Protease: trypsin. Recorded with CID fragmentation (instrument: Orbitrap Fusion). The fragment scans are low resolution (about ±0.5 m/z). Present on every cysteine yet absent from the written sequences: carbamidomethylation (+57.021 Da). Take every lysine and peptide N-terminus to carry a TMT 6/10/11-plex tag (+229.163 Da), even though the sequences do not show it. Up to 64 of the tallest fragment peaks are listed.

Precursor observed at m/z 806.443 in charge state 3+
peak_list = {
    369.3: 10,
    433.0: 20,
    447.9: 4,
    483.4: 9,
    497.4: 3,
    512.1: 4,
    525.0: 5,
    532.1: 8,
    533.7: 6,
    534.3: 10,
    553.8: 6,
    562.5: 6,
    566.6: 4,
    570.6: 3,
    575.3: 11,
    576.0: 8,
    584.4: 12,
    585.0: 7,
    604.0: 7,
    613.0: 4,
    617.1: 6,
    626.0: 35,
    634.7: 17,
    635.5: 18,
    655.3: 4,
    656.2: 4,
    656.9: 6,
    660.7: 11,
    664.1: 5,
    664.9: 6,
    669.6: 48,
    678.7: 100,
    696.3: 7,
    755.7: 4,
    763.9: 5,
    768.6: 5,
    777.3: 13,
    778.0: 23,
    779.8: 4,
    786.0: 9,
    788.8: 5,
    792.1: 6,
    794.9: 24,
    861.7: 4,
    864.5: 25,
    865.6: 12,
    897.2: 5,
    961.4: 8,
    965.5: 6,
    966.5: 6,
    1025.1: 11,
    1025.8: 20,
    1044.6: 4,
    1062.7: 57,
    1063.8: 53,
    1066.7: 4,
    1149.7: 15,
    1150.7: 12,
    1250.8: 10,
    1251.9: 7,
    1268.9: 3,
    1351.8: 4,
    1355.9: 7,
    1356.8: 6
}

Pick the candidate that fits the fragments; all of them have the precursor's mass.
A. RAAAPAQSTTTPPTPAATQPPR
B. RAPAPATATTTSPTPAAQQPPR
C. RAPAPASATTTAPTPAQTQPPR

Option: B; peptide: RAPAPATATTTSPTPAAQQPPR. b and y ions matched to peaks: 10 for A, 27 for B and 6 for C.

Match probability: 0.99
Assignments:
678.7,b12^2
1062.7,y10
669.6,b12-H2O^2
626.0,y12^2
864.5,y8
433.0,y8^2
634.7,b11^2
1149.7,y11
777.3,b14^2
584.4,b10^2
865.6,y8 13C
1025.1,b19^2
575.3,y11^2
534.3,b9^2
369.3,y3
1250.8,y12 or b11-H2O
483.4,b8^2 or y9^2
961.4,b18^2
1355.9,b12
1356.8,b12 13C
1066.7,b9
861.7,b16^2
1351.8,y13
1044.6,y10-H2O
447.9,b7^2
1268.9,b11
497.4,y4